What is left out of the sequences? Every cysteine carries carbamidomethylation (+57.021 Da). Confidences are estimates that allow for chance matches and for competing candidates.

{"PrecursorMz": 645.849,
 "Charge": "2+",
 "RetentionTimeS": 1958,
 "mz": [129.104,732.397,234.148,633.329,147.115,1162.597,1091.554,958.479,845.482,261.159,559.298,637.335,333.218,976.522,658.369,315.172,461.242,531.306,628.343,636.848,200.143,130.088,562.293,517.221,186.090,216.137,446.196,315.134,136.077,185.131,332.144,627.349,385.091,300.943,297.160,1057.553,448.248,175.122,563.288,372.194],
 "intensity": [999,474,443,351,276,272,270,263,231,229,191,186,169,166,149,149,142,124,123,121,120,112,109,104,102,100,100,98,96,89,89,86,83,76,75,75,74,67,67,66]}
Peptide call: KADMIVANDVSK - 0.99
Chemical formula: C54H95N15O19S
Calculated monoisotopic mass: 1289.6649 Da
Share of listed intensity explained: 79%
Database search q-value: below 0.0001
Protein match: Coenzyme A biosynthesis bifunctional protein CoaBC (coaBC, A0AAW8RBM8)
Protein positions: 344-355
Organism: Carnobacterium divergens
Observed mass: 1289.683 Da
Stretches of unproven order: none
What each peak is: y1-18 = 129.104, y1-17 = 130.088, y1 = 147.115, internal-AN = 186.090, b2 = 200.143, y2-18 = 216.137, y2 = 234.148, b3-18 = 297.160, b3 = 315.172, y3 = 333.218, y4 = 448.248, a5 = 531.306, b5 = 559.298, y5 = 562.293, y6 = 633.329, precursor-18^2 = 636.848, precursor-17^2 = 637.335, b6 = 658.369, y7 = 732.397, y8 = 845.482, b9 = 958.479, y9 = 976.522, b10 = 1057.553, y10 = 1091.554, y11 = 1162.597

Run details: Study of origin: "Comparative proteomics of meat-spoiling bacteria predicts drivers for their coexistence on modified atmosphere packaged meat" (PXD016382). Sample conditions: material: bacterial cells; medium: meat simulation medium; time: exponential growth phase. The digestion used trypsin. Data were collected with HCD fragmentation on Q Exactive HF-X.